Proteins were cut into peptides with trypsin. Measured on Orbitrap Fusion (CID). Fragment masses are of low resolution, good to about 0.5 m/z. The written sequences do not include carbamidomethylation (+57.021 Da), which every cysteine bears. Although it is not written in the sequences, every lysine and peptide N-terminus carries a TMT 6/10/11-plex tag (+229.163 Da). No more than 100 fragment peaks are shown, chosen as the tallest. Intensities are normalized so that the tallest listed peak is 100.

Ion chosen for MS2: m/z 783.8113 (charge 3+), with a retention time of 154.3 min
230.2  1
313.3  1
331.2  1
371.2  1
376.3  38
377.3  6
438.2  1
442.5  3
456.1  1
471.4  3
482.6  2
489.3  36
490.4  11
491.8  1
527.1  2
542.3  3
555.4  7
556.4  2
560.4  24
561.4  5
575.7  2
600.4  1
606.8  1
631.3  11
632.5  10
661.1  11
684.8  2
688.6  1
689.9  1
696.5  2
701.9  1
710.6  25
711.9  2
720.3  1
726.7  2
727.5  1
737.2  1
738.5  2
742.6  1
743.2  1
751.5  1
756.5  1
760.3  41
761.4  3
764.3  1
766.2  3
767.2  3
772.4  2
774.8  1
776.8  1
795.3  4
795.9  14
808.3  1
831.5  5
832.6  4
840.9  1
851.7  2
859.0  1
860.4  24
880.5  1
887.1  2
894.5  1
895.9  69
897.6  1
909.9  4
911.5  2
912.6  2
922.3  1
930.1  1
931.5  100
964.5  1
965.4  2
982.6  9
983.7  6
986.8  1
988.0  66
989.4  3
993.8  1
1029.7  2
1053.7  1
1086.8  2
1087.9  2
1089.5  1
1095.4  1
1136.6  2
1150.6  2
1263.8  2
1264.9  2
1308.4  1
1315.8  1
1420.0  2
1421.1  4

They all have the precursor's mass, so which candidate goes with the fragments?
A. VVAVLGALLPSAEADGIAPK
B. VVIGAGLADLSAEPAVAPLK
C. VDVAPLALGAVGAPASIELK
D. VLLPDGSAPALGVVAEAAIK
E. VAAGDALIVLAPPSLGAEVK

Select D (VLLPDGSAPALGVVAEAAIK).

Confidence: 0.99
Matched peaks:
b_18++ 931.5
b_17++ 895.9
b_19++ 988.0
b_14++ or y_5 760.3
y_1 376.3
y_2 489.3
b_13++ 710.6
y_3 560.4
b_16++ 860.4
b_15++ 795.9
y_4 631.3
y_2 iso1 490.4
b_12++ 661.1
b_8 982.6
b_3 555.4
y_1 iso1 377.3
b_8 iso1 983.7
y_3 iso1 561.4
y_6 831.5
b_2 442.5
y_3-H2O 542.3
y_2-H2O 471.4
y_8 1029.7
b_3 iso1 556.4
b_11 1263.8